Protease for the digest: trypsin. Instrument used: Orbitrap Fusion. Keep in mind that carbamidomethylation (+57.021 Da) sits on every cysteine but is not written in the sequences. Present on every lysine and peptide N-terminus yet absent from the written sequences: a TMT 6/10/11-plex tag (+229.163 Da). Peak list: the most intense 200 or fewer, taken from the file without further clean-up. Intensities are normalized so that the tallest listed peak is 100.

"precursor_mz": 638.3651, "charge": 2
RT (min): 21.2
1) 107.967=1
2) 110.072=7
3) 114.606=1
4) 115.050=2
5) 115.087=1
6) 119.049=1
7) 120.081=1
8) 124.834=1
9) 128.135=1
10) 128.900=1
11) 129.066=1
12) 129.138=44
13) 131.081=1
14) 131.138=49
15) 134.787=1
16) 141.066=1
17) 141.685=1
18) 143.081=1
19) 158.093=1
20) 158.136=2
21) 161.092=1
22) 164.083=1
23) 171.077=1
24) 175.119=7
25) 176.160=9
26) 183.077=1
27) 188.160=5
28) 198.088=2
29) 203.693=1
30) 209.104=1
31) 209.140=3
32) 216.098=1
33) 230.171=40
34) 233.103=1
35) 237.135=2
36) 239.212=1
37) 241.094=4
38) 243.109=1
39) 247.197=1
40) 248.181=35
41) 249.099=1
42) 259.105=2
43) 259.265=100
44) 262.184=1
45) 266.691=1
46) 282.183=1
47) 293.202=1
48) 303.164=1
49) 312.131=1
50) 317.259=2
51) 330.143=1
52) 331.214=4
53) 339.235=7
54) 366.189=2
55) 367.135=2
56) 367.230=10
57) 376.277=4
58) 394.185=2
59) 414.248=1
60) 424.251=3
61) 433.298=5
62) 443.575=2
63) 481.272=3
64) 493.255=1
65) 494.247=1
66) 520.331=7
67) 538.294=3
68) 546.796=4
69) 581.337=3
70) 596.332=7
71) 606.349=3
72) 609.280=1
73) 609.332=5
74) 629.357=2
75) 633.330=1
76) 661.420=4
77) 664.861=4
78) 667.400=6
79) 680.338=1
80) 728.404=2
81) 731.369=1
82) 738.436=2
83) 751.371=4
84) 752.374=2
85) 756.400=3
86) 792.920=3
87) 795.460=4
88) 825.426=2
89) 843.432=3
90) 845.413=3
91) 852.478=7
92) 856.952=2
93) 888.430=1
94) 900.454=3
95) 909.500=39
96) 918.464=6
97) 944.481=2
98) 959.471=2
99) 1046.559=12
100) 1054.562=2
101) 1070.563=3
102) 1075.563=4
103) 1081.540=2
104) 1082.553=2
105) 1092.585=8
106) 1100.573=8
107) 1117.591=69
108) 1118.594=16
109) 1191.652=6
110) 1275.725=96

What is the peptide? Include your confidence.
  HGGGAFSGK [99%]

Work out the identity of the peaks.
376.277 is y1, 433.298 is y2, 520.331 is y3, 667.400 is y4, 738.436 is y5, 795.460 is y6, 852.478 is y7, 909.500 is y8, 367.230 is b1, 424.251 is b2, 481.272 is b3, 538.294 is b4, 609.332 is b5, 756.400 is b6, 843.432 is b7, 900.454 is b8, 825.426 is b7-H2O, 339.235 is a1, 581.337 is a5, 728.404 is a6, 629.357 is prec-H2O++, 1275.725 is prec, 110.072 is imm. H, 120.081 is imm. F, 230.171 is tag ion, 128.135 is tag reporter, 129.138 is tag reporter, 131.138 is tag reporter

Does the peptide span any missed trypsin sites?
None were missed.